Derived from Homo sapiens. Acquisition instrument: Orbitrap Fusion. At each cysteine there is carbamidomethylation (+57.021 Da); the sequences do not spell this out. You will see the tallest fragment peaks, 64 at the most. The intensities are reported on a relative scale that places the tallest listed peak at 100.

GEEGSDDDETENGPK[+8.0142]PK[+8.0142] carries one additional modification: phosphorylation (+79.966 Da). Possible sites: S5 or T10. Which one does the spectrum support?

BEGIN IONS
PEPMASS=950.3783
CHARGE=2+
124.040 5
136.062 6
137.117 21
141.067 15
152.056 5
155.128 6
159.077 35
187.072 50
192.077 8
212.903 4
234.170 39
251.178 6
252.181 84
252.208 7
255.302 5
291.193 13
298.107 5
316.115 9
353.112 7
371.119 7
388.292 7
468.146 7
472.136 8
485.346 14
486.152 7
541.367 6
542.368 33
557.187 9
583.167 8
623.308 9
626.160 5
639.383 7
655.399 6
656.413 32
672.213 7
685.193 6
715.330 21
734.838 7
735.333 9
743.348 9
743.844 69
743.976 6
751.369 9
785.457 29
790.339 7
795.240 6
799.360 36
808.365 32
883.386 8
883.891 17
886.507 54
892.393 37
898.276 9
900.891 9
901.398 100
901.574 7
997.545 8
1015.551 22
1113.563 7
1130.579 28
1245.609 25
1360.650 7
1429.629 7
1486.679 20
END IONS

The modification is assigned to S5: GEEGS[+79.9663]DDDETENGPK[+8.0142]PK[+8.0142]. For y8 at 886.507, y10 at 1130.579 and y11 at 1245.609, S5 gives a match and placement on T10 gives none.

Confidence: 99%
Peak annotations:
ion	m/z
precursor-H3PO4++	901.398
y2	252.181
y14-H3PO4++	743.844
y8	886.507
b2	187.072
y2-H2O	234.170
a2	159.077
y5	542.368
y6	656.413
y15-H3PO4++	808.365
y7	785.457
y10	1130.579
y11	1245.609
y9	1015.551
y13-H3PO4++	715.330
y1-H2O	137.117
y14-H3PO4	1486.679
y4	485.346
int GPK[+8.0142]	291.193
b6-H3PO4	557.187
y11++	623.308
b3	316.115
y9-H2O	997.545
y6-NH3	639.383
y3	388.292
y10-NH3	1113.563
b7-H3PO4	672.213
y12	1360.650
y1	155.128
b3-H2O	298.107